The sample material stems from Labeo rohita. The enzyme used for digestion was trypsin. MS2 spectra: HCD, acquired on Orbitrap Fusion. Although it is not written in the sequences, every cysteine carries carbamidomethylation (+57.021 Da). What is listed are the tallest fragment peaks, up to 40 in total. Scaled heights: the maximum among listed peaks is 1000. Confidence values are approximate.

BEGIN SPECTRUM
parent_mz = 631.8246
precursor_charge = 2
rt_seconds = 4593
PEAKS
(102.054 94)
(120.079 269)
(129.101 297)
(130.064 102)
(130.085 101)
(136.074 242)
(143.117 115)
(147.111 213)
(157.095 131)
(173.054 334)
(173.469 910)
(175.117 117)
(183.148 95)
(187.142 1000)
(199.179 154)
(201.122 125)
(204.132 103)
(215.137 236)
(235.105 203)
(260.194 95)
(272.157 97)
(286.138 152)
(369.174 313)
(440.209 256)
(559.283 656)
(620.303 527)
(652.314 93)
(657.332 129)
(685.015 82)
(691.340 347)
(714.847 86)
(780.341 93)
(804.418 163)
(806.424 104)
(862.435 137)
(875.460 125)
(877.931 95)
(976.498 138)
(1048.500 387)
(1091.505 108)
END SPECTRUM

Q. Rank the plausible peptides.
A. TLGEGFVPWEK
Confidence: 0.99

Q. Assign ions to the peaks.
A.
ion	m/z
y1	147.111
y4	559.283
y7	862.435
y9	1048.500
b2	215.137
b3	272.157
y1-H2O	129.101
y1-NH3	130.085
b5-H2O	440.209
a2	187.142
imm E	102.054
imm F	120.079

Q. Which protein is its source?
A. Valine--tRNA ligase (H4Q32_017701, A0ABQ8LXF1), residues 939 to 949; the same sequence is also encoded elsewhere (other genes: 1).

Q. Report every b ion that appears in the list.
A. b2 and b3.

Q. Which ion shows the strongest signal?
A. For m/z 187.142, the assignment is a2: the first 2 residues (TL), charge 1+, minus CO.

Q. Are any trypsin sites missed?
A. There are none.